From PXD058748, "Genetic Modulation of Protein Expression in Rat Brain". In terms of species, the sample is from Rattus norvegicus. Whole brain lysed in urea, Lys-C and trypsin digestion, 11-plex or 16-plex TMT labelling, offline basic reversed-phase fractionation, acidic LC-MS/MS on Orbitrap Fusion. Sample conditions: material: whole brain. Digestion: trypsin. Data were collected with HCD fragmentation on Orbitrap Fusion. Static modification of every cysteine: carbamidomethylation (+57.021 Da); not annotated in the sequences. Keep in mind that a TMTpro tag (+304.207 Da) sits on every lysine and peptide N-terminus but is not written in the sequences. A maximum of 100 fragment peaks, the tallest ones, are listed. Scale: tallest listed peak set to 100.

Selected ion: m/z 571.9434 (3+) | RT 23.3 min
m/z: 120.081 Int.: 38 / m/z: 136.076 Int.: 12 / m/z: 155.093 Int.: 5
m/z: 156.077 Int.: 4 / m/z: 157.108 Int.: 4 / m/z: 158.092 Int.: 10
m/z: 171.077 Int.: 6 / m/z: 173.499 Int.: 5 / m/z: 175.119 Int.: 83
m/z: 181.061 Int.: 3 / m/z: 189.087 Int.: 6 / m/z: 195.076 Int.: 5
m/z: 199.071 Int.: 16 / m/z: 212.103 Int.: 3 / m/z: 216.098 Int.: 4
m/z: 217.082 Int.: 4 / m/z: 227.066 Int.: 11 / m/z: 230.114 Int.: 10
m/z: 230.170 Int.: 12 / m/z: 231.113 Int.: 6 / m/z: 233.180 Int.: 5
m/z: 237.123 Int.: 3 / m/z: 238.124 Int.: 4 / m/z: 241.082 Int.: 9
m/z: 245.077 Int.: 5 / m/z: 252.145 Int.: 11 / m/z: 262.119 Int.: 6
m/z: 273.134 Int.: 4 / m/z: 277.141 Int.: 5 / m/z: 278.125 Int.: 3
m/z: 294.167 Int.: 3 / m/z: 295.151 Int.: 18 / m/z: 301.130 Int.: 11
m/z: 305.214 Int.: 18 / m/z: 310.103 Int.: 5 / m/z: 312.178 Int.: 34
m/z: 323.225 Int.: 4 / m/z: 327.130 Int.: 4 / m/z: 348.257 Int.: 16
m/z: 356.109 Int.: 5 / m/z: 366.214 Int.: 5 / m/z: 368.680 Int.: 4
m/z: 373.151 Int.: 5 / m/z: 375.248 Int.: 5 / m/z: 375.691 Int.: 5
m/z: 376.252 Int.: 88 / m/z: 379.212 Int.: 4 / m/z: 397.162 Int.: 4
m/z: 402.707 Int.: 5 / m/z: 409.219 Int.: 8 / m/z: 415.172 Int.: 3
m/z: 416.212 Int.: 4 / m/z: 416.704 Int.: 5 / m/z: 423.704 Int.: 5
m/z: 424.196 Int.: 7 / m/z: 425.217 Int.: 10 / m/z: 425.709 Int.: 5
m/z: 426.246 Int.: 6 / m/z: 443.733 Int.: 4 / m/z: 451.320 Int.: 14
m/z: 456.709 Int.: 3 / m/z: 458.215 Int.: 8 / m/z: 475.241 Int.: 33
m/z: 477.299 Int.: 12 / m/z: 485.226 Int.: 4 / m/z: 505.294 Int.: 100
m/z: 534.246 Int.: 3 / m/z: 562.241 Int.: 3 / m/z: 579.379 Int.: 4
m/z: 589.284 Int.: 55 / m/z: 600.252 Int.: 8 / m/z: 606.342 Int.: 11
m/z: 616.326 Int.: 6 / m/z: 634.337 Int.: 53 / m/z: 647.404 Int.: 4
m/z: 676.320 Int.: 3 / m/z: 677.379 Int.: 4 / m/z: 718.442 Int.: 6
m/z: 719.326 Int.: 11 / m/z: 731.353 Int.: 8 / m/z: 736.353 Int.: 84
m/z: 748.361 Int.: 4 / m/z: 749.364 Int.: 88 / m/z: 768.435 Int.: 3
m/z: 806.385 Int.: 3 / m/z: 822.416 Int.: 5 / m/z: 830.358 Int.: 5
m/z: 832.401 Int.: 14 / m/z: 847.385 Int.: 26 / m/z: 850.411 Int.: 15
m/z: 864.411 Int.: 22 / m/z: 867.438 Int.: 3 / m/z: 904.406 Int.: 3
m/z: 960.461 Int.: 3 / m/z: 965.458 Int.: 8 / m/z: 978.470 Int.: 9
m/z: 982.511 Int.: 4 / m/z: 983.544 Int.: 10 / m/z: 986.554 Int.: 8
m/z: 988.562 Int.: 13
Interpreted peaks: 120.081 F immonium | 136.076 Y immonium | 157.108 y1-H2O | 158.092 y1-NH3 | 175.119 y1 | 189.087 int DT-CO | 199.071 int DT-H2O | 212.103 int TQ-H2O | 217.082 int DT | 227.066 int ED-H2O | 230.114 int TQ | 238.124 y3²⁺ | 245.077 int ED | 262.119 int FN | 273.134 int YH-CO | 294.167 y2-H2O | 301.130 int YH | 305.214 tag ion | 312.178 y2 | 348.257 a1 | 368.680 y5²⁺ | 376.252 b1 | 415.172 int NYH | 424.196 y6-NH3²⁺ | 458.215 y3-NH3 | 475.241 y3 | 477.299 a2 | 505.294 b2 | 562.241 int FNYH | 589.284 y4 | 606.342 a3 | 616.326 b3-H2O | 634.337 b3 | 719.326 y5-NH3 | 731.353 b4-H2O | 736.353 y5 | 749.364 b4 | 822.416 a5 | 832.401 b5-H2O | 847.385 y6-NH3 | 850.411 b5 | 864.411 y6 | 960.461 b6-H2O | 965.458 y7 | 978.470 b6
Peptide call: AEEDTQFNYHR (confidence 0.99)
Mods: only the fixed ones; Theoretical neutral mass: 1712.8079 Da; Precursor error: +0.3 ppm; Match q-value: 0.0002